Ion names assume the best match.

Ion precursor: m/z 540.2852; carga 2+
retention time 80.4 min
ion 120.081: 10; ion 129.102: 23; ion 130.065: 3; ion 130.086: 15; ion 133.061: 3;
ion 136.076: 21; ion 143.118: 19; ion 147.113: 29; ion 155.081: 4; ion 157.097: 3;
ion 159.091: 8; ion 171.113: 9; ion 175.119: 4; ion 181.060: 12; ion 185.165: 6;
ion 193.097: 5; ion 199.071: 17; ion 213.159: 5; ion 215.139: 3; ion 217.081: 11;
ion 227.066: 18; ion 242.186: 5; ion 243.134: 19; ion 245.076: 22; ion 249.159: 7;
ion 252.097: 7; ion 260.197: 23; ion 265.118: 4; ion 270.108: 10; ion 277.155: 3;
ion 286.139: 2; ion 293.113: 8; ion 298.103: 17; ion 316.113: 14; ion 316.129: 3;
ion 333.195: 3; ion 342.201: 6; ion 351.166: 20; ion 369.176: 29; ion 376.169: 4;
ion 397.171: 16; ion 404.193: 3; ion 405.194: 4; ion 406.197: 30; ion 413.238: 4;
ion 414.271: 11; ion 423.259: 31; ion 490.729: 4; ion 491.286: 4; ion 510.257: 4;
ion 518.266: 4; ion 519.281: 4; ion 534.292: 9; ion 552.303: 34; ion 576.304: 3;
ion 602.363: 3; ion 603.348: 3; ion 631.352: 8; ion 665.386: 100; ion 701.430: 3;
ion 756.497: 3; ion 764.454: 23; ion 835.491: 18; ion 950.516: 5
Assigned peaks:
665.386,y5+
552.303,y4+
423.259,y3+
406.197,int LEY
147.113,y1+
764.454,y6+
260.197,y2+
129.102,y1-H2O+
245.076,b2+
136.076,Y immonium
243.134,int LE
143.118,int AV-CO
227.066,b2-H2O+
835.491,y7+
298.103,b3-H2O+
397.171,b4-H2O+
130.086,y1-NH3+
316.113,b3+
217.081,a2+
534.292,y4-H2O+
171.113,int AV
293.113,int EY
249.159,int YL-CO
342.201,int VLE
185.165,int VL-CO
213.159,int VL
242.186,y2-H2O+
950.516,y8+
519.281,int LEYL
510.257,b5-H2O+
265.118,int EY-CO
413.238,int AVLE
215.139,int LE-CO
277.155,int YL
333.195,y5++
286.139,int DAV
Assignment: EDAVLEYLK - 99%
Calculated mass: 1078.5546 Da
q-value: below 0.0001
Protein: Moesin (MSN, P26038)
Protein positions: 185-193
Neutral mass: 1078.556 Da
Residues whose order the peaks leave open: none

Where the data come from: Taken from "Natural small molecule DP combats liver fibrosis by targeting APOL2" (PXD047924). The biological source of the sample is Homo sapiens. Recorded for this sample: strain: LX-2; material: hepatic stellate cell lysate (in vitro labeling); comparison: 10 µM DP-PT probe versus 10 µM DP-PT probe plus 50 µM DP. Protease: trypsin. Precursors were fragmented using HCD; instrument: Q Exactive.